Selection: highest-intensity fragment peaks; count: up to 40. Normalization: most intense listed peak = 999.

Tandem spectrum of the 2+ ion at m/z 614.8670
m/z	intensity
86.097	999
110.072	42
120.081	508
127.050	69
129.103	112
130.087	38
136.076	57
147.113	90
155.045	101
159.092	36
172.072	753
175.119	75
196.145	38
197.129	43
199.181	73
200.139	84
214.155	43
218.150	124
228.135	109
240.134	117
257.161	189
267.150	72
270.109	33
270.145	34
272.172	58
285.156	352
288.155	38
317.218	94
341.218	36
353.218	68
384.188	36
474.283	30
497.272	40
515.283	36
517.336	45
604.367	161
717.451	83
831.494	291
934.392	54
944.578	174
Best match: GNIINLSSLVAK, probability 99%
PTMs: none; Formula: C54H97N15O17; Precursor mass error: +0.6 ppm; Intensity explained: 72%; Bonds covered: 9 of 11; Neutral mass: 1227.719 Da; Order taken from the database: G1-N2, S8-L9
Identified fragments: [(86.097, "imm(L/I)"), (129.103, "y1-H2O"), (130.087, "y1-NH3"), (147.113, "y1"), (155.045, "b2-NH3"), (172.072, "b2"), (200.139, "y2-H2O"), (218.150, "y2"), (228.135, "int(NI)"), (257.161, "a3"), (270.145, "int(LSS-H2O)"), (285.156, "b3"), (288.155, "int(LSS)"), (317.218, "y3"), (341.218, "int(NII)"), (517.336, "y5"), (604.367, "y6"), (717.451, "y7"), (831.494, "y8"), (944.578, "y9")]

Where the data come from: Digested with trypsin. Acquisition was done on Q Exactive.